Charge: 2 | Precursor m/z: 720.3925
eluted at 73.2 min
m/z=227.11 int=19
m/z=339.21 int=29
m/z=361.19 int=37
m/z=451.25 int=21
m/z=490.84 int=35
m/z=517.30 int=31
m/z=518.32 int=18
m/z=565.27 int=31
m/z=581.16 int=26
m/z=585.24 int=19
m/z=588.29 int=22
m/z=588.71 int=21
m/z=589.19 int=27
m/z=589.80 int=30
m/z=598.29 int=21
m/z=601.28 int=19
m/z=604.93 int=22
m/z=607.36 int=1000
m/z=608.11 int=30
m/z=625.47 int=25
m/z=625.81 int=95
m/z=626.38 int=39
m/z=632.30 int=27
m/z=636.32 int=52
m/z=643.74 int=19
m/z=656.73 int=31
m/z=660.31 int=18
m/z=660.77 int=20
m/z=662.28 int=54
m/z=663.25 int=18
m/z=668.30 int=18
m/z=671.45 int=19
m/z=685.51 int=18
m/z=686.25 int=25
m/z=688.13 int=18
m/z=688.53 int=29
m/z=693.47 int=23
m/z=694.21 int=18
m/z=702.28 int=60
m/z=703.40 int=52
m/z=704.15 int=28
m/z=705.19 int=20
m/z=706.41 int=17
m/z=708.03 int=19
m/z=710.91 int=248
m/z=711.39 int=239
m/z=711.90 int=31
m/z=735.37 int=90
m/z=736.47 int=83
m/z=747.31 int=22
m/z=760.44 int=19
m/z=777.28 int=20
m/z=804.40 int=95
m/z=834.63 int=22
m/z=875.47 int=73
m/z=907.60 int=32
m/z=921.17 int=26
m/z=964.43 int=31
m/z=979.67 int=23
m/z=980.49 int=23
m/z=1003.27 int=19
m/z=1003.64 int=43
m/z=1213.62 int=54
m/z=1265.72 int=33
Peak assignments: y_12++ (607.36); prec-H2O++ (710.91); y_8 (804.40); y_9 (875.47); y_12 (1213.62); b_6 (636.32); b_13 (1265.72); y_5 (517.30); b_5 (565.27); y_6 (632.30); b_7 (693.47); y_7 (747.31)
Candidate: LLPLQAGDDATAVR (0.99)
Mods: none
Molecular formula: C62H106N18O21
Error: -5.2 ppm
Cleavages seen: 7 of 13
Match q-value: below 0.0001
From protein: Nudix hydrolase domain-containing protein (AB1Y20_000081, A0AB34K7Y6)
Precursor neutral mass: 1438.770 Da

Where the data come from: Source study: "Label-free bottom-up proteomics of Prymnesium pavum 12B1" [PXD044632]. Taxonomy: Prymnesium parvum. Bottom-up label-free proteomics of the haptophyte alga Prymnesium parvum strain 12B1, aimed at finding tryptic peptides that confirm expression of the putative giant PKZILLA polyketide synthase proteins. One cell pellet was digested and injected three times as technical replicates. Sample details: strain: 12B1; material: lyophilized cell pellet; extract: tryptic peptides (urea/SDS lysate). Peptides were generated by digestion with trypsin. Run on Orbitrap Fusion, fragmented with CID. Low-resolution MS/MS; allow 0.5 m/z on fragment masses.